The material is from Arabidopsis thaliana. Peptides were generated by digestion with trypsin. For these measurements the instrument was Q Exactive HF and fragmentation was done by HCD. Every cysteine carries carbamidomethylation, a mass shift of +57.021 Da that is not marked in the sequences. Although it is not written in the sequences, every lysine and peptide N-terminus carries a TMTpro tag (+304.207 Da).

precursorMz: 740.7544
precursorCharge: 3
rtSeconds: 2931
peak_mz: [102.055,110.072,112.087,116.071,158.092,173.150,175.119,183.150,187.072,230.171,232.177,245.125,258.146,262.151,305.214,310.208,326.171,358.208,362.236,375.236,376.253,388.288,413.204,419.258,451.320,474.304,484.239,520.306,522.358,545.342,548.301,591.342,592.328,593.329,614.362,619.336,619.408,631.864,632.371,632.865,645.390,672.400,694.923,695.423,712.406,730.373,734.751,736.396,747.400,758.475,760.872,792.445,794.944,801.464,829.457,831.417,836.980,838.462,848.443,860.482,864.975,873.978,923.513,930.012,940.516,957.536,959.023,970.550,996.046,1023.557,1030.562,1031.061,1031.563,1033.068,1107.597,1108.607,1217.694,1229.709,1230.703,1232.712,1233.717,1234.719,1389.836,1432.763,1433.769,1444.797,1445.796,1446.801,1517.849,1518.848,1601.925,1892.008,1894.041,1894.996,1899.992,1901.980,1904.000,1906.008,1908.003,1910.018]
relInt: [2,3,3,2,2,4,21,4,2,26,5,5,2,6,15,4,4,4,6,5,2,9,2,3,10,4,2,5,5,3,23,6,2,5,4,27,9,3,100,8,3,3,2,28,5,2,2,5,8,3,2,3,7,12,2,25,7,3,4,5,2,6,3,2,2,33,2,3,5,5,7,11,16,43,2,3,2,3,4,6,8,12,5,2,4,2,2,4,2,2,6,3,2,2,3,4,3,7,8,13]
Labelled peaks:
  102.055 immonium E
  112.087 immonium R-NH3
  158.092 y1-NH3+
  175.119 y1+
  187.072 internal-GE
  245.125 y2-NH3+
  258.146 internal-SAV
  262.151 y2+
  305.214 tag ion
  326.171 internal-PID
  358.208 y3-NH3+
  362.236 b1+
  375.236 y3+
  413.204 internal-PIDS
  419.258 b2+
  474.304 y4+
  484.239 internal-PIDSA
  520.306 a3+
  545.342 y5+
  548.301 b3+
  591.342 a4+
  614.362 y6-H2O+
  619.336 b4+
  632.371 y6+
  645.390 internal-PDK
  695.423 y10++
  730.373 y7-NH3+
  734.751 precursor-H2O+++
  747.400 y7+
  758.475 internal-DKPI
  794.944 b10++
  801.464 y12++
  829.457 b11-H2O++
  831.417 b6+
  836.980 y13++
  838.462 b11++
  860.482 y8+
  864.975 b12-H2O++
  873.978 b12++
  923.513 b13++
  930.012 y15++
  940.516 y9-NH3+
  957.536 y9+
  970.550 internal-PDKPID
  1389.836 y10+
  1601.925 y12+
Sequence: GGEAPDKPIDSAVLSR 99%
Chemical formula: C84[13C]14H164N22[15N]4O31
Calculated mass: 2219.2407 Da
Mass error: +0.3 ppm
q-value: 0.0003
Neutral mass: 2219.241 Da
Order not shown by the fragments: P5-D6